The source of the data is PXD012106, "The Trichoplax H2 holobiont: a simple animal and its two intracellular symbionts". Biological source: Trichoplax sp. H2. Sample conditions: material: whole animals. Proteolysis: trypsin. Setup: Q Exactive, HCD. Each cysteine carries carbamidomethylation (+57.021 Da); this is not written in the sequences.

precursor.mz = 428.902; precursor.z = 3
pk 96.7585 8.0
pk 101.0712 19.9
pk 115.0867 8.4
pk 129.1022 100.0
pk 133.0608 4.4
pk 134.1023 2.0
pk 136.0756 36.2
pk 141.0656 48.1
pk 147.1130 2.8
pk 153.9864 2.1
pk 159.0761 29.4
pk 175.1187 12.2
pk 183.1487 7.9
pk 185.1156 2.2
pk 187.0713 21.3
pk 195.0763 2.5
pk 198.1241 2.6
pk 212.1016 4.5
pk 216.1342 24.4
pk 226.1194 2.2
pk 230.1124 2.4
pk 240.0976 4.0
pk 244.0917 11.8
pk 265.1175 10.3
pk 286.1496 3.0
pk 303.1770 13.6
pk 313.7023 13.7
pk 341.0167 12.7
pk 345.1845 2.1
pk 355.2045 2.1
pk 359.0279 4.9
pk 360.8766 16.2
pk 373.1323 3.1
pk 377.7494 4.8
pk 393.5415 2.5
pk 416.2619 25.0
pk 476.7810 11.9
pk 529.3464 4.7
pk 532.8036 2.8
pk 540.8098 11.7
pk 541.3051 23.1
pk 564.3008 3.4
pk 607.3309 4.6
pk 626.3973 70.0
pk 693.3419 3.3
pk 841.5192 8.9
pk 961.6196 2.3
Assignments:
y1 +R 175.1187
y2 +Q 303.1770
y3 +L 416.2619
y4 +I 529.3464
y5 +P 626.3973
y5 2+ 313.7023
y6 2+ +K 377.7494
y7 +S 841.5192
y10 2+ +DQE 607.3309
b2 +AD 187.0713
y2-NH3 286.1496
y8-H2O 2+ 476.7810
y9-H2O 2+ 540.8098
y9-NH3 2+ 541.3051
a2 159.0761
int. SK-H2O 198.1241
int. SK 216.1342
int. DQ 244.0917
int. DQE 373.1323
imm Q 101.0712
Proposed peptides:
  ADQESKPILQR [secure]
Calculated monoisotopic mass: 1283.6834 Da | Matched intensity: 52% | Cleavages seen: 9 of 10